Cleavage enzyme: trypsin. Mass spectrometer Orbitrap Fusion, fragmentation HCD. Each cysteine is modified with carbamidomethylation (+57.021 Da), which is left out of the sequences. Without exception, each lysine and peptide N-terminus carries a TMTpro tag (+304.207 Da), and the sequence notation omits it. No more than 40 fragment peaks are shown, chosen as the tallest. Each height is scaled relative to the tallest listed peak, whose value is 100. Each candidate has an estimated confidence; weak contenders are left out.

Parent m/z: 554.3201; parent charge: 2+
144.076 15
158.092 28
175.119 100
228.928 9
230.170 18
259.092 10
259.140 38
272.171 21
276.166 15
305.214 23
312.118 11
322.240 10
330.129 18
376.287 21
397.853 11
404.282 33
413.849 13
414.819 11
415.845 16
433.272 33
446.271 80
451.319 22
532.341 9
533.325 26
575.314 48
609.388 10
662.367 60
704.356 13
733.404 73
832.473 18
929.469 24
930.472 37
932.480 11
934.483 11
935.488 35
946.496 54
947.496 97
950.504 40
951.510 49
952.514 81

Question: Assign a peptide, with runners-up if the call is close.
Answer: VEEAVTR [98%]

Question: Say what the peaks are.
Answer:
- 158.09: y1-NH3
- 175.12: y1
- 259.09: internal-EE
- 259.14: y2-NH3
- 276.17: y2
- 305.21: whole tag
- 312.12: internal-EEA-H2O
- 330.13: internal-EEA
- 376.29: a1
- 404.28: b1
- 446.27: y4
- 533.33: b2
- 575.31: y5
- 662.37: b3
- 704.36: y6
- 733.40: b4
- 832.47: b5